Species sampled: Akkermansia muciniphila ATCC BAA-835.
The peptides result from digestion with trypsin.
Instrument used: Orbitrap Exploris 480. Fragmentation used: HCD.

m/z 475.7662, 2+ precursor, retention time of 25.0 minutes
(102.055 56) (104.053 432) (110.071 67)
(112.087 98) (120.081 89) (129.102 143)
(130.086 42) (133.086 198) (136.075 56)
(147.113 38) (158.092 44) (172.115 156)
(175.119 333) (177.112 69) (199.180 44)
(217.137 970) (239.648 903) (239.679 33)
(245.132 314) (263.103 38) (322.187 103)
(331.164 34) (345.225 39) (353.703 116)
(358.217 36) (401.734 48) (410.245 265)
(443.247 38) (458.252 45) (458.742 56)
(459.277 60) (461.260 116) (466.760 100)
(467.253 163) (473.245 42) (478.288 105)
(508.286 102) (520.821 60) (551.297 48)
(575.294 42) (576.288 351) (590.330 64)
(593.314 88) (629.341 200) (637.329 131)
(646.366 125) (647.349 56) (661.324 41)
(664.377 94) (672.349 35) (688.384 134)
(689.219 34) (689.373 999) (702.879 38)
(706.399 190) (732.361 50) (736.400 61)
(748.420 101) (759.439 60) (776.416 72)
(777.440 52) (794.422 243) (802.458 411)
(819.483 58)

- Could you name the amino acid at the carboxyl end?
  It is arginine (R).

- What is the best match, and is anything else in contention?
  1) MLLDRFR: 99%

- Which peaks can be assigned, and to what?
    104.053 immonium M
  112.087 immonium R-NH3
  120.081 immonium F
  158.092 y1-NH3
  175.119 y1
  217.137 a2
  245.132 b2
  322.187 y2
  353.703 y5++
  358.217 b3
  401.734 y6-NH3++
  410.245 y6++
  461.260 y3-NH3
  466.760 precursor-H2O++
  467.253 precursor-NH3++
  473.245 b4
  478.288 y3
  576.288 y4-NH3
  593.314 y4
  629.341 b5
  688.384 y5-H2O
  689.373 y5-NH3
  706.399 y5
  748.420 a6
  776.416 b6
  802.458 y6-NH3
  819.483 y6
Apparently also in the isolation window: MDKTIVVEYVAR (3+), giving y3 345.225, y4 508.286, y5 637.329, y6 736.400